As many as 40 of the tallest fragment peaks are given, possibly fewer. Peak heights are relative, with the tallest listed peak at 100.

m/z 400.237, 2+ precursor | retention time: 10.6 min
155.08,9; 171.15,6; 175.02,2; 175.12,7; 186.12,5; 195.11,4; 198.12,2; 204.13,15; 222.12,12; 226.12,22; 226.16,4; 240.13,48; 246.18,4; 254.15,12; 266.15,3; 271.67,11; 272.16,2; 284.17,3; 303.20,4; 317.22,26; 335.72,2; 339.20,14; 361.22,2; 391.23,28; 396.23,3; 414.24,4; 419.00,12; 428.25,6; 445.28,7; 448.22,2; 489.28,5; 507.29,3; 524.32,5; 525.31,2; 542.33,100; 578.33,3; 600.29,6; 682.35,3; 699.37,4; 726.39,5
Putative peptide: EKPQLGK [99%]
Modified residues: none
Theoretical neutral mass: 798.4600 Da
Protein match: Co-chaperonin GroES (groES, O67942)
Taxon: Aquifex aeolicus
Order not shown by the fragments: G6-K7
Peak assignments:
186.12,y2-H2O
198.12,int PQ-CO
204.13,y2
226.12,int PQ
226.16,int KP
240.13,b2-H2O
271.67,y5^2
317.22,y3
335.72,y6^2
339.20,int PQL
391.23,prec-H2O^2
396.23,int PQLG
428.25,y4-NH3
445.28,y4
542.33,y5
578.33,b5-H2O

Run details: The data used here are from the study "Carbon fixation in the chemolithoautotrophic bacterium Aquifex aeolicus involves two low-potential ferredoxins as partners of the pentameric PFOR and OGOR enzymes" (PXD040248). Source organism: Aquifex aeolicus. Protease used: trypsin. Instrument and fragmentation method: Q Exactive, HCD.